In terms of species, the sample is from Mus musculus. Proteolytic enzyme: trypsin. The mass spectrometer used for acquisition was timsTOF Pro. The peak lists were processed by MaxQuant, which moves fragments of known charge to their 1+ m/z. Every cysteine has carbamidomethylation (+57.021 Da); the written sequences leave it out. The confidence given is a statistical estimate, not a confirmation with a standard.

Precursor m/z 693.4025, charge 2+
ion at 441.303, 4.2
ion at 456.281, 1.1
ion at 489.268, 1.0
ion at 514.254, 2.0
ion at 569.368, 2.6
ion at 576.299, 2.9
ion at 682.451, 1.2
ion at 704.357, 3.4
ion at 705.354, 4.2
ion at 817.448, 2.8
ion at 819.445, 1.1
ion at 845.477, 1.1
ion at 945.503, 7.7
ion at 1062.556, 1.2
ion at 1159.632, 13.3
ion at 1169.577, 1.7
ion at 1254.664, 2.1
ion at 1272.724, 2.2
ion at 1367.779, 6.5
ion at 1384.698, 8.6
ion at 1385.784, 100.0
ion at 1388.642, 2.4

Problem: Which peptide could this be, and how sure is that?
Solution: LLK[+86.0368]QIQSPASSK [90%]

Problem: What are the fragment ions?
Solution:
* 441.303 = b3
* 456.281 = LK[+86.0368]Q internal
* 489.268 = y5
* 569.368 = b4
* 576.299 = y6
* 682.451 = b5
* 704.357 = y7
* 817.448 = y8
* 945.503 = y9
* 1159.632 = y10
* 1272.724 = y11

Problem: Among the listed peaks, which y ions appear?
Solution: y5, y6, y7, y8, y9, y10 and y11.

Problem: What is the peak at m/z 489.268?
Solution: m/z 489.268 is labelled y5, which refers to the last 5 residues (PASSK), charge 1+.